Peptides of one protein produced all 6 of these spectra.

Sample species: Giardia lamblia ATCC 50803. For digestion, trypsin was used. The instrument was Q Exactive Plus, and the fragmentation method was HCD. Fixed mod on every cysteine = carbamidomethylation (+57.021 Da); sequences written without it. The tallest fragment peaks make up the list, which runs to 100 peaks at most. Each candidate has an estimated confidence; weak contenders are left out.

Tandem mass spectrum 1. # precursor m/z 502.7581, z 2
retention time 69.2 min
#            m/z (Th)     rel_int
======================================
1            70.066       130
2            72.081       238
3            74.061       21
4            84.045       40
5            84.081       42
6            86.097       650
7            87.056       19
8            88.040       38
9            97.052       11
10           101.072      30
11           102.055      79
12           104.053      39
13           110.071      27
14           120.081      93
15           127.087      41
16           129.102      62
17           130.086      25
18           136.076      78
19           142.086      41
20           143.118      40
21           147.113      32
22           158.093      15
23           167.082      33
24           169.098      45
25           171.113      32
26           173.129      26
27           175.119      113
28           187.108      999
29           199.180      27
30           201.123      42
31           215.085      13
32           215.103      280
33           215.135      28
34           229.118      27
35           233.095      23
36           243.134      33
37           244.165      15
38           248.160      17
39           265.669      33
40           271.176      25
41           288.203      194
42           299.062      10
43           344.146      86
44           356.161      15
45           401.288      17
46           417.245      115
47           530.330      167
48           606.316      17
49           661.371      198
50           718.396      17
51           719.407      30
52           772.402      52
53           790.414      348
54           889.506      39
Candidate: DVEMLELR
How sure: 99%
Other contenders: nothing close
Explained peaks: 175.119 is y1 | 288.203 is y2 | 417.245 is y3 | 530.330 is y4 | 265.669 is y4 2+ | 661.371 is y5 | 790.414 is y6 | 215.103 is b2 | 344.146 is b3 | 158.093 is y1-NH3 | 271.176 is y2-NH3 | 772.402 is y6-H2O | 88.040 is a1 | 187.108 is a2 | 201.123 is VE-CO internal | 229.118 is VE internal | 243.134 is LE internal | 72.081 is V immonium | 84.045 is E-H2O immonium | 86.097 is L/I immonium | 102.055 is E immonium | 104.053 is M immonium

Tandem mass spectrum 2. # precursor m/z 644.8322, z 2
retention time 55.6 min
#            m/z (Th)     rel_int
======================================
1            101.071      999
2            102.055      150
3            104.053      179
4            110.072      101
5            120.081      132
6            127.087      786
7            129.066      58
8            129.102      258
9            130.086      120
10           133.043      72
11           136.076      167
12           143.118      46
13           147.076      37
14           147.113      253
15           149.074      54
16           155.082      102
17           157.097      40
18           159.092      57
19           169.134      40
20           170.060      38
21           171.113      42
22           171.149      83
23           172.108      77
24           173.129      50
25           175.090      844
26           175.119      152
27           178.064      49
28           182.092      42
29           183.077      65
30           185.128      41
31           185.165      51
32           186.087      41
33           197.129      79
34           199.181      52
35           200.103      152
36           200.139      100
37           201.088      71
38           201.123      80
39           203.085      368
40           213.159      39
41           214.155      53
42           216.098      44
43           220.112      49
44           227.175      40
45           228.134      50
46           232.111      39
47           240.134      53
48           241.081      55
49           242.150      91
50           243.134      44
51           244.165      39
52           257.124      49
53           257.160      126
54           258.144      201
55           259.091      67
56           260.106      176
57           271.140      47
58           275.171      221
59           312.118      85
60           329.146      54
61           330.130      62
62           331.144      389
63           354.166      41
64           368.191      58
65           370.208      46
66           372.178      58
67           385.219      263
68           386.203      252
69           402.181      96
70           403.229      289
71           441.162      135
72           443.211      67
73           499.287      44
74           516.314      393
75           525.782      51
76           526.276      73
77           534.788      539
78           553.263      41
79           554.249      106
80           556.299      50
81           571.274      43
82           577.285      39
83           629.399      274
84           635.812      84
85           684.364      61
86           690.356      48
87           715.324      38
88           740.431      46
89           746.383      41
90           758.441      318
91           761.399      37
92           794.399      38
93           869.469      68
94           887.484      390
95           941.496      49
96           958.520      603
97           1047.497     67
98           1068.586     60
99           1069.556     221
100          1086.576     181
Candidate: AMQAEELLQQK
How sure: 99%
Other contenders: nothing close
Explained peaks: 147.113 is y1 | 275.171 is y2 | 403.229 is y3 | 516.314 is y4 | 629.399 is y5 | 758.441 is y6 | 887.484 is y7 | 958.520 is y8 | 1086.576 is y9 | 203.085 is b2 | 331.144 is b3 | 402.181 is b4 | 129.102 is y1-H2O | 130.086 is y1-NH3 | 257.160 is y2-H2O | 258.144 is y2-NH3 | 385.219 is y3-H2O | 386.203 is y3-NH3 | 499.287 is y4-NH3 | 740.431 is y6-H2O | 869.469 is y7-H2O | 941.496 is y8-NH3 | 1069.556 is y9-NH3 | 534.788 is y9-H2O 2+ | 175.090 is a2 | 172.108 is QA-CO internal | 183.077 is AE-H2O internal | 199.181 is LL-CO internal | 200.103 is QA internal | 201.088 is AE internal | 214.155 is LQ-CO internal | 227.175 is LL internal | 232.111 is MQ-CO internal | 241.081 is EE-H2O internal | 242.150 is LQ internal | 243.134 is EL internal | 257.124 is QQ internal | 259.091 is EE internal | 260.106 is MQ internal | 312.118 is AEE-H2O internal | 329.146 is QAE internal | 330.130 is AEE internal | 354.166 is EEL-H2O internal | 370.208 is LQQ internal | 372.178 is EEL internal | 443.211 is AEEL internal | 101.071 is Q immonium | 102.055 is E immonium | 104.053 is M immonium

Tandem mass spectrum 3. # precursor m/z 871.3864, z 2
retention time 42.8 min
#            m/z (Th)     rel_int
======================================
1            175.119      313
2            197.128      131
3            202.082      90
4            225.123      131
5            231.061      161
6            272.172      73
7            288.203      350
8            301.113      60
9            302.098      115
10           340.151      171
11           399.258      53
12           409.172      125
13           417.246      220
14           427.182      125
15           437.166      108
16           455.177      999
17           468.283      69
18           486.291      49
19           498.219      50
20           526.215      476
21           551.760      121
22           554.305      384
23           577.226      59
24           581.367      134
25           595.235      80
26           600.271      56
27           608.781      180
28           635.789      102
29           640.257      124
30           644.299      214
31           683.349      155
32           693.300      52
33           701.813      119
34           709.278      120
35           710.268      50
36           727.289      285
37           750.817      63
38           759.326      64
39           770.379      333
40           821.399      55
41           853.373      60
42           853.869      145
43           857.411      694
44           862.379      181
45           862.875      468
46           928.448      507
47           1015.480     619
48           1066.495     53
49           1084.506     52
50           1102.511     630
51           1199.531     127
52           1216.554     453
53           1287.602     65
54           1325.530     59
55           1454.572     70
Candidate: [-17.0265]-QIDDANSSASSEHELR
How sure: 99%
Other contenders: nothing close
Explained peaks: 175.119 is y1 | 288.203 is y2 | 417.246 is y3 | 554.305 is y4 | 683.349 is y5 | 770.379 is y6 | 857.411 is y7 | 928.448 is y8 | 1015.480 is y9 | 1102.511 is y10 | 551.760 is y10 2+ | 1216.554 is y11 | 608.781 is y11 2+ | 1287.602 is y12 | 644.299 is y12 2+ | 701.813 is y13 2+ | 759.326 is y14 2+ | 225.123 is b2 | 340.151 is b3 | 455.177 is b4 | 526.215 is b5 | 640.257 is b6 | 727.289 is b7 | 1325.530 is b13 | 1454.572 is b14 | 1084.506 is y10-H2O | 1199.531 is y11-NH3 | 600.271 is y11-NH3 2+ | 635.789 is y12-NH3 2+ | 693.300 is y13-NH3 2+ | 750.817 is y14-NH3 2+ | 437.166 is b4-H2O | 709.278 is b7-H2O | 710.268 is b7-NH3 | 197.128 is a2 | 427.182 is a4 | 498.219 is a5 | 862.379 is p-H2O 2+ | 862.875 is p-NH3 2+ | 202.082 is NS internal | 231.061 is DD internal | 301.113 is DAN internal | 302.098 is DDA internal

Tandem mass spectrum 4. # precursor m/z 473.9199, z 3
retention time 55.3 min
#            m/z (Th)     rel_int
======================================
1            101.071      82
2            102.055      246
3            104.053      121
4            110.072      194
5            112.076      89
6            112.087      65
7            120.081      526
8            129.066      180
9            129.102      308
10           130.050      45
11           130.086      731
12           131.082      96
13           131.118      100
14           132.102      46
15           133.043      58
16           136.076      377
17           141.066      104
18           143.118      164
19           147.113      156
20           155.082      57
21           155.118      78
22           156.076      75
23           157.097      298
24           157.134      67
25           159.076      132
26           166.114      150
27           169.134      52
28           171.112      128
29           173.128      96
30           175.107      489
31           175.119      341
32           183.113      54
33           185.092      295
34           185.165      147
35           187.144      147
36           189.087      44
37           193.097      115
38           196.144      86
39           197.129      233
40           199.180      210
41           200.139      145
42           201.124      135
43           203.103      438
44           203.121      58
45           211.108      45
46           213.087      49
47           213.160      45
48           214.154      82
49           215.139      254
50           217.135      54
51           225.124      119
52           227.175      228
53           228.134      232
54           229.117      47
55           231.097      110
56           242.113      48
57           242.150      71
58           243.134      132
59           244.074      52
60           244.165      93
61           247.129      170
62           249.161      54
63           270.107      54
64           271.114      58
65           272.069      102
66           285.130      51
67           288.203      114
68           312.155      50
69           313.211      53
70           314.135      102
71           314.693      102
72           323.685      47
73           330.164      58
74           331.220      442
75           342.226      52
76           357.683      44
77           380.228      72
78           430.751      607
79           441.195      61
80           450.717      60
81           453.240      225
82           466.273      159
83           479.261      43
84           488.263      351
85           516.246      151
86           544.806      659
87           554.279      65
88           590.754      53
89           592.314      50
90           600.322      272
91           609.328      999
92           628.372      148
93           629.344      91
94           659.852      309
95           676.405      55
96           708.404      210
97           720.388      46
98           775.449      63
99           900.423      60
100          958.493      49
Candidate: TTEIDTLISDRR
How sure: 99%
Other contenders: nothing close
Explained peaks: 175.119 is y1 | 331.220 is y2 | 166.114 is y2 2+ | 323.685 is y5 2+ | 380.228 is y6 2+ | 430.751 is y7 2+ | 488.263 is y8 2+ | 544.806 is y9 2+ | 609.328 is y10 2+ | 659.852 is y11 2+ | 203.103 is b2 | 313.211 is y2-H2O | 958.493 is y8-NH3 | 479.261 is y8-H2O 2+ | 600.322 is y10-H2O 2+ | 185.092 is b2-H2O | 314.135 is b3-H2O | 175.107 is a2 | 312.155 is IDT-H2O internal | 330.164 is IDT internal | 102.055 is E immonium | 112.087 is R-NH3 immonium

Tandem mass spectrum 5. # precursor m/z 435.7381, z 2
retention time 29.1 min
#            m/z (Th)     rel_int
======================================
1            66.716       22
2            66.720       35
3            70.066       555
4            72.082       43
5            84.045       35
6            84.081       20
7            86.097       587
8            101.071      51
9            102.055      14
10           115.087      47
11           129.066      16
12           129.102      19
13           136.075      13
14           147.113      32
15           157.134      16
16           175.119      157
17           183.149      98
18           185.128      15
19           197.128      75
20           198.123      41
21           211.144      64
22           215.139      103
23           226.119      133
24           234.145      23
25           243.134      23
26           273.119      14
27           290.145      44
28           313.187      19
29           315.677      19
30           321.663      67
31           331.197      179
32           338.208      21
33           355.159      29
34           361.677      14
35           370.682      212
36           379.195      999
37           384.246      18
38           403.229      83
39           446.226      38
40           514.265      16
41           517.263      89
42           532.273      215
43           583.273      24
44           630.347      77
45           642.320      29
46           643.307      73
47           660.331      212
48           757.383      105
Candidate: LPQEIDR
How sure: 99%
Other contenders: nothing close
Explained peaks: 175.119 is y1 | 290.145 is y2 | 403.229 is y3 | 532.273 is y4 | 660.331 is y5 | 757.383 is y6 | 379.195 is y6 2+ | 211.144 is b2 | 273.119 is y2-NH3 | 514.265 is y4-H2O | 642.320 is y5-H2O | 643.307 is y5-NH3 | 321.663 is y5-H2O 2+ | 370.682 is y6-NH3 2+ | 183.149 is a2 | 198.123 is PQ-CO internal | 215.139 is EI-CO internal | 226.119 is PQ internal | 243.134 is EI internal | 355.159 is PQE internal | 583.273 is PQEID internal | 70.066 is P immonium | 84.045 is E-H2O immonium | 86.097 is L/I immonium | 101.071 is Q immonium | 102.055 is E immonium

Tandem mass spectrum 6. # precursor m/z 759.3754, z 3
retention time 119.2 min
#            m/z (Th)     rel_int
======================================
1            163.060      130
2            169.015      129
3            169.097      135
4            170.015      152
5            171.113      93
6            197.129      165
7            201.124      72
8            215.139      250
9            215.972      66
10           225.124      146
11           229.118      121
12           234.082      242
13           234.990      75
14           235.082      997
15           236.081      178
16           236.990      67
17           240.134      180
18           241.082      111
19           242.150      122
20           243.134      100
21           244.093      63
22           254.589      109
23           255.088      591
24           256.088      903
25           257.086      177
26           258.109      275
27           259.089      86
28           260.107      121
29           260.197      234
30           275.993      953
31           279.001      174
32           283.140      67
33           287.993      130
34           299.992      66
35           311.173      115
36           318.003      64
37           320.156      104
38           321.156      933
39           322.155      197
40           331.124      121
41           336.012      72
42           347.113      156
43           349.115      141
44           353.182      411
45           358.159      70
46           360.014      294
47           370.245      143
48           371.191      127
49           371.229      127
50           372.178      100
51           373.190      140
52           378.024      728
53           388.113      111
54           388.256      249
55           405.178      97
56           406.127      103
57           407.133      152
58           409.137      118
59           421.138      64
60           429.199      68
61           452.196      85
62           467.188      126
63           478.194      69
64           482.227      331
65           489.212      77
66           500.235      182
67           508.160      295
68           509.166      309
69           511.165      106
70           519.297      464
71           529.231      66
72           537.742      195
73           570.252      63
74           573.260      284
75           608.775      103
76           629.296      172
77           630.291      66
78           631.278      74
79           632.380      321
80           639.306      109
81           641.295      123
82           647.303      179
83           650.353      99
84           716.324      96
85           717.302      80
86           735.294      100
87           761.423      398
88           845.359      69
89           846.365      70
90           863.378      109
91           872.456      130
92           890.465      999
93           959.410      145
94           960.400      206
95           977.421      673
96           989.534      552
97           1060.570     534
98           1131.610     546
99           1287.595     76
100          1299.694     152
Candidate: ELQEFSENPAAAVEEIMQLK
How sure: 99%
Other contenders: nothing close
Explained peaks: 260.197 is y2 | 388.256 is y3 | 519.297 is y4 | 632.380 is y5 | 761.423 is y6 | 890.465 is y7 | 989.534 is y8 | 1060.570 is y9 | 1131.610 is y10 | 1299.694 is y12 | 650.353 is y12 2+ | 243.134 is b2 | 371.191 is b3 | 500.235 is b4 | 647.303 is b5 | 863.378 is b7 | 977.421 is b8 | 1287.595 is b12 | 370.245 is y3-H2O | 371.229 is y3-NH3 | 872.456 is y7-H2O | 225.124 is b2-H2O | 353.182 is b3-H2O | 482.227 is b4-H2O | 629.296 is b5-H2O | 716.324 is b6-H2O | 959.410 is b8-H2O | 960.400 is b8-NH3 | 215.139 is a2 | 240.134 is PAA internal | 242.150 is AAV internal | 283.140 is NPA internal | 311.173 is PAAA internal | 331.124 is SEN internal | 358.159 is VEE internal | 372.178 is EEI internal | 373.190 is IMQ internal | 405.178 is QEF internal | 429.199 is AVEE internal | 478.194 is FSEN internal

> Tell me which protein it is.
Median body protein (GL50803_0016343, A8BER9, Giardia intestinalis).

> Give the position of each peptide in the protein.
ELQEFSENPAAAVEEIMQLK (137-156), LPQEIDR (197-203), QIDDANSSASSEHELR (254-269), AMQAEELLQQK (327-337), TTEIDTLISDRR (395-406), DVEMLELR (688-695).

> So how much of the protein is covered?
74 of 857 residues (9%).